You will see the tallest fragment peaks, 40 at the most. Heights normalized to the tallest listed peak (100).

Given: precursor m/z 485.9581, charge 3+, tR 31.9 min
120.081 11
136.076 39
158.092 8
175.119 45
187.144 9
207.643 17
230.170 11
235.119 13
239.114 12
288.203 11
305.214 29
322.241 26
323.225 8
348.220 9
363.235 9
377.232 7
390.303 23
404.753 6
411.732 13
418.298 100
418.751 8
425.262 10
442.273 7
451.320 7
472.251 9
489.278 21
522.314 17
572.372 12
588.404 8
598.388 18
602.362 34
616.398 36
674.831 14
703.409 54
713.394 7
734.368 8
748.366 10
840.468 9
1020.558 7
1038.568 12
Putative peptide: (tmtpro)-LPTHTINTVR - 99%
PTMs: a TMTpro tag on the N-terminus
Precursor mass error: -0.4 ppm
Organism: Rattus norvegicus
Matched peaks:
b1 418.30
y6 703.41
y1 175.12
b3 616.40
y5 602.36
whole tag 305.21
a1 390.30
y4 489.28
b3-H2O 598.39
y7-H2O^2 411.73
y9 1038.57
internal TH 239.11
y7 840.47
y4-NH3 472.25
a3 588.40
b5-H2O^2 418.75
y1-NH3 158.09
b4^2 377.23
y9-H2O 1020.56

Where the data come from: organism=Rattus norvegicus. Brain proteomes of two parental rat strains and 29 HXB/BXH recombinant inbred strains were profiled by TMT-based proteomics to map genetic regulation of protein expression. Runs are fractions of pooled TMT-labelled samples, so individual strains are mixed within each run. Conditions of this sample: material: whole brain. For digestion, trypsin was used. Instrument = Orbitrap Fusion; fragmentation = HCD.